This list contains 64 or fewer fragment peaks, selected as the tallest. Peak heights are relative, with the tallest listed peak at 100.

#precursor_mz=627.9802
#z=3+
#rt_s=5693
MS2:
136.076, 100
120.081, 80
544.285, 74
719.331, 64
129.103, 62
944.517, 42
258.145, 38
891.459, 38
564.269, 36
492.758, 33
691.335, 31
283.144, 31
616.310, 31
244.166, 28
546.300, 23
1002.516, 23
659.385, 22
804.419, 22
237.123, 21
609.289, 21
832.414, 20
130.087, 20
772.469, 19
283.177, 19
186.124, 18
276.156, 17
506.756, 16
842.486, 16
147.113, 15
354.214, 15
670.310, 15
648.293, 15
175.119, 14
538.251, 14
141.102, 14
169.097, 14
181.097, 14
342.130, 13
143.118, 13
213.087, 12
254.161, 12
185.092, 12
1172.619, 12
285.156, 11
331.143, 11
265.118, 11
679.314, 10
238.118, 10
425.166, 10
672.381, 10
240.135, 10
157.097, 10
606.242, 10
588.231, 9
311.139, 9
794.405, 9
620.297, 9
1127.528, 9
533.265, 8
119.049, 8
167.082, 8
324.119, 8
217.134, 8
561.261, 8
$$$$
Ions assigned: Imm-F 120.081 | y_1 175.119 | a_2 217.134 | y_9-H2O++ 492.758 | y_5 544.285 | y_6 672.381 | y_8 842.486 | y_9 1002.516 | y_11 1172.619
Ranking:
#1 FPSAFC(cam)GIC(cam)GLKPTGNR (90%)
PTMs: carbamidomethylation on C6 and carbamidomethylation on C9
Molecular formula: C82H128N24O23S2
Monoisotopic mass: 1880.9026 Da
Share of listed intensity explained: 20%
Bonds covered: 6 of 16
Source protein: Fatty-acid amide hydrolase 1 (Faah, O08914)
Taxon: Mus musculus
Order not shown by the fragments: F1-C6, G7-I8, G10-L11, P13-N16
Probable second peptide in the scan: YFGDIISVGQR, 2+, precursor 627.83. Ions: b_2 311.139 | y_5 546.300 | y_6 659.385 | y_7 772.469 | y_9 944.517

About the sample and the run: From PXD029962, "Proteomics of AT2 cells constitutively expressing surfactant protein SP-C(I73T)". The sample derives from Mus musculus. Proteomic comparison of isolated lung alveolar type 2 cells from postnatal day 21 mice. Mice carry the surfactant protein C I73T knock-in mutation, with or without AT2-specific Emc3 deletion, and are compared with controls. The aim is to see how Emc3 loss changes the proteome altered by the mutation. Recorded for this sample: strain: C57BL/6J; material: isolated lung alveolar type 2 cells; genotype: Sftpc I73T knock-in (I73T/CreERT). The proteins had been digested by trypsin. Run on Q Exactive HF, fragmented with HCD.